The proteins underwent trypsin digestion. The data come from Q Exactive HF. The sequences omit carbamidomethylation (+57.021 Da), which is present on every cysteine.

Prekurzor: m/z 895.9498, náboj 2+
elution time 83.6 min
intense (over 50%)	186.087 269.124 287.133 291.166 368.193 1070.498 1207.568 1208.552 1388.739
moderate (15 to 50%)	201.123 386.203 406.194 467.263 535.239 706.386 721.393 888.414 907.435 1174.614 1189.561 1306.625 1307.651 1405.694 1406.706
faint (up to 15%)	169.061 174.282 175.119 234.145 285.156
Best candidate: GQTVVVHYTGTLEDGSK
Probability correct: 99%
Modifications: none
Chemical formula: C77H123N21O28
Calculated monoisotopic mass: 1789.8846 Da
Precursor error: +0.2 ppm
Cleavages seen: 11 of 16
Peak identities: 1207.568 (y11), 368.193 (b4-H2O), 287.133 (b3), 1070.498 (y10), 269.124 (b3-H2O), 291.166 (y3), 186.087 (b2), 406.194 (y4), 907.435 (y9), 386.203 (b4), 1306.625 (y12), 721.393 (b7), 1406.706 (y13 13C), 201.123 (internal TV), 1405.694 (y13), 467.263 (b5-H2O), 535.239 (y5), 169.061 (b2-NH3), 234.145 (y2)